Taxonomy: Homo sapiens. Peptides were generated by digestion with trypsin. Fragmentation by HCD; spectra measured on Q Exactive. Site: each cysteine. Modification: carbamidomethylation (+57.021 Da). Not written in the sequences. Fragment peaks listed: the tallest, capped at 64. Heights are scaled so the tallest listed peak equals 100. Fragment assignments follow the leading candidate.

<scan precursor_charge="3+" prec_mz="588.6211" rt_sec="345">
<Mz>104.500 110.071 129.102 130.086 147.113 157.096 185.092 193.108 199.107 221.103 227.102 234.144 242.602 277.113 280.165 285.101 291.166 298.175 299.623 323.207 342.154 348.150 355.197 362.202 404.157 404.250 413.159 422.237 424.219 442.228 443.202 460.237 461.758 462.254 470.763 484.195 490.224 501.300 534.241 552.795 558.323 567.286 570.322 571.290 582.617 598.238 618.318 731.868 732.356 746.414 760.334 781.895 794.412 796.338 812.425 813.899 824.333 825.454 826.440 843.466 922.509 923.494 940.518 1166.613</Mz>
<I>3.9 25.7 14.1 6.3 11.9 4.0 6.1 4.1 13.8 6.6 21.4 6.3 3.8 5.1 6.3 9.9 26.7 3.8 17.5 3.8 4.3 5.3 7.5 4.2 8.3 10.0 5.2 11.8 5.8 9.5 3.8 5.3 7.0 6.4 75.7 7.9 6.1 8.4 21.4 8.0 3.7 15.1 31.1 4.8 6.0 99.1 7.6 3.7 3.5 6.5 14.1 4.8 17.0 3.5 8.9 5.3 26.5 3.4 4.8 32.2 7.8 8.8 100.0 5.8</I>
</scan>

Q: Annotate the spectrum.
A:
| m/z | ion |
|---|---|
| 940.518 | y8+ |
| 598.238 | b5+ |
| 470.763 | y8++ |
| 843.466 | y7+ |
| 824.333 | b7+ |
| 110.071 | Imm-H |
| 534.241 | b5-CH4SO+ |
| 227.102 | internal PE |
| 299.623 | b5++ |
| 567.286 | parent-CH4SO+++ |
| 129.102 | y1-H2O+ |
| 760.334 | b7-CH4SO+ |
| 199.107 | internal PE-CO |
| 147.113 | y1+ |
| 422.237 | y7++ |
| 285.101 | b2+ |
| 923.494 | y8-NH3+ |
| 404.157 | b7-NH3++ |
| 484.195 | b4+ |
| 922.509 | y8-H2O+ |
| 618.318 | y5+ |
| 461.758 | y8-H2O++ |
| 221.103 | b2-CH4SO+ |
| 746.414 | y6+ |
| 462.254 | y8-NH3++ |
| 130.086 | y1-NH3+ |
| 490.224 | y4+ |
| 582.617 | parent-H2O+++ |
| 1166.613 | y10+ |
| 813.899 | y14++ |
| 348.150 | b6++ |
| 413.159 | b3+ |
| 781.895 | y14-CH4SO++ |
| 826.440 | y7-NH3+ |
| 323.207 | internal PPK |
| 242.602 | b4++ |
| 731.868 | y13-NH3++ |
| 796.338 | a7+ |
| 825.454 | y7-H2O+ |

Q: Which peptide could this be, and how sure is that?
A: HM[Oxidation]QANPEPPKKNNDK [firm]

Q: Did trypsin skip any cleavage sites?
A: Missed sites: 2, after K10 and K11.